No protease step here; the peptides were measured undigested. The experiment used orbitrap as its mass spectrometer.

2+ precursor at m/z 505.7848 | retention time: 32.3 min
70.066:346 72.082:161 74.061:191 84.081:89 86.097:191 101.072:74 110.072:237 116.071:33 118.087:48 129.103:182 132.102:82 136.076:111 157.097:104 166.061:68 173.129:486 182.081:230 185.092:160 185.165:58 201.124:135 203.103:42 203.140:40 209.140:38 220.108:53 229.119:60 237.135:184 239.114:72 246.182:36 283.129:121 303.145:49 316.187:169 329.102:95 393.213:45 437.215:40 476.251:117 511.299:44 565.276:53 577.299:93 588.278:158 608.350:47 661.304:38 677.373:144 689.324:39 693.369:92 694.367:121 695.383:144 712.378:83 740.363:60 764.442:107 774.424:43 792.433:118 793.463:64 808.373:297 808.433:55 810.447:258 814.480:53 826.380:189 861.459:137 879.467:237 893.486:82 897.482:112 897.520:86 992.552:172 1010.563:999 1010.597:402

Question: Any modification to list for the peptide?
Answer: No modification to report.

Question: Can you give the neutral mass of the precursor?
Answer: 1009.555 Da, which is the difference m/z − 1.00728 multiplied by 2.

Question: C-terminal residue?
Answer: L/I, that is, leucine or isoleucine.

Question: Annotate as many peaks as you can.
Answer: y1 +L (132.102) | y3 +PS (316.187) | b4 (511.299) | b5 +P (608.350) | b6 +S (695.383) | b7 +P (792.433) | b8 +S (879.467) | y2-H2O (201.124) | b2-NH3 (237.135) | b6-H2O (677.373) | b7-H2O (774.424) | b8-H2O (861.459) | a7 (764.442) | parent (1010.563) | immonium P (70.066) | immonium K-NH3 (84.081) | immonium L/I (86.097)

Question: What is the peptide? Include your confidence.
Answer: RPKEPSPSL [near certain, 98%]

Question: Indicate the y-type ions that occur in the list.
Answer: y1 and y3.

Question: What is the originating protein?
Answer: Inactive phospholipase D5 (PLD5, Q8N7P1), residues 25 to 33.

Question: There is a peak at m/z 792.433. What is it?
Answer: For m/z 792.433, the assignment is b7: the first 7 residues (RPKEPSP), charge 1+.

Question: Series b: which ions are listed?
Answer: b4, b5, b6, b7 and b8.